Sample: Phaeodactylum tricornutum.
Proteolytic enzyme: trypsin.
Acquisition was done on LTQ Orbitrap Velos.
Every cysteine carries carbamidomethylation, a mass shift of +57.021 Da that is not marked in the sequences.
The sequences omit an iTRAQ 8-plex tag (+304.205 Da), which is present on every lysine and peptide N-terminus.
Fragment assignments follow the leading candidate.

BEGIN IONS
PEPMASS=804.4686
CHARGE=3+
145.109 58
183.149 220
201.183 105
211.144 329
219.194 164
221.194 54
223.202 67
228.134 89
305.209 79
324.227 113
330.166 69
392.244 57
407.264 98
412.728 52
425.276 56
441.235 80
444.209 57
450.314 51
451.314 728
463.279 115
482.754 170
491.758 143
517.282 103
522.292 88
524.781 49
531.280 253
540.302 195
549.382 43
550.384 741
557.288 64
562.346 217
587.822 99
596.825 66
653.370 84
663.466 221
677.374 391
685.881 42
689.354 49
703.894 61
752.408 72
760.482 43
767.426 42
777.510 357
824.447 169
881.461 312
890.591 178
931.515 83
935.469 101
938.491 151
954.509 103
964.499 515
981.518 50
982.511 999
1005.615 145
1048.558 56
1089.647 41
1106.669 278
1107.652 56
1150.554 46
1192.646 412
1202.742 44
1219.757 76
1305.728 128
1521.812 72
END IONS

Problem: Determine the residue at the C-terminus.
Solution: The residue is lysine (K).

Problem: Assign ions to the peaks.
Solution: 451.314 y1, 550.384 y2, 663.466 y3, 777.510 y4, 890.591 y5, 1005.615 y6, 1106.669 y7, 1219.757 y8, 392.244 b1, 463.279 b2, 562.346 b3, 677.374 b4, 824.447 b5, 881.461 b6, 982.511 b7, 1192.646 b9, 1305.728 b10, 1521.812 b12, 760.482 y4-NH3, 1089.647 y7-NH3, 964.499 b7-H2O, 954.509 a7, 183.149 internal PL-CO, 211.144 internal PL, 228.134 internal LN, 324.227 internal PLL, 330.166 internal LTN(deam), 425.276 internal TPLL, 444.209 internal TN(deam)LN, 540.302 internal PLLTN(deam), 305.209 cleaved tag

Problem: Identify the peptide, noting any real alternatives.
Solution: SAVDFGTPLLTN(deam)LNLVK (prob. 0.99)

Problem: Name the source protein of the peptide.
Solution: Carbamoyl phosphate synthase arginine-specific large chain (PHATRDRAFT_24195, B7GEG8), residues 1405 to 1421.

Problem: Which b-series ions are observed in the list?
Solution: b1, b2, b3, b4, b5, b6, b7, b9, b10 and b12.